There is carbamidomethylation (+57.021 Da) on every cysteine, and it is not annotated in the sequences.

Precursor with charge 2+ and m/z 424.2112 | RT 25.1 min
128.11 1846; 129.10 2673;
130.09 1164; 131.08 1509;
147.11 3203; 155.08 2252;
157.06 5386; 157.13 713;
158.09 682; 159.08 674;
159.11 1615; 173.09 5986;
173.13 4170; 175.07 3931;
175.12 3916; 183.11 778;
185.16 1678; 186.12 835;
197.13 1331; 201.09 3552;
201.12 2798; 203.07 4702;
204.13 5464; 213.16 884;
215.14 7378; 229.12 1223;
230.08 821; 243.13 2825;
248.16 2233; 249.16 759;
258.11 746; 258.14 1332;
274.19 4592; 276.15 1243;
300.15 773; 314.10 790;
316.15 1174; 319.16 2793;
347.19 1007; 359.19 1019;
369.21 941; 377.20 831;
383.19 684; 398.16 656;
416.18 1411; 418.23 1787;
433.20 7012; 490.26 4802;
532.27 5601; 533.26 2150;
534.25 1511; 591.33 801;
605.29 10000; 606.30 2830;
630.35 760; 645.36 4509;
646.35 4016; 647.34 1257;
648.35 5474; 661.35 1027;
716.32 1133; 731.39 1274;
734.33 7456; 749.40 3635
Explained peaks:
y1: 147.11
y2: 204.13
y3: 319.16
y4: 433.20
y5: 532.27
y6: 645.36
b2: 203.07
b3: 316.15
y1-H2O: 129.10
y1-NH3: 130.09
y2-H2O: 186.12
y4-NH3: 416.18
a2: 175.07
Best hit: SDLVNDGK
Confidence: firm, 99%
Runners-up: none in contention
Modifications: none
Bond coverage: 6 of 7
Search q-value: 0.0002
Neutral mass: 846.408 Da
Order taken from the database: S1-D2
Probably co-isolated: VTGTLETK, 2+, precursor 424.74. Ions: b2 201.12, y2 248.16, b3 258.14, b4 359.19, y3 377.20, y5 591.33, y6 648.35, y7 749.40

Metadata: Proteins were proteolysed with trypsin. MS/MS on Q Exactive, fragmentation by HCD.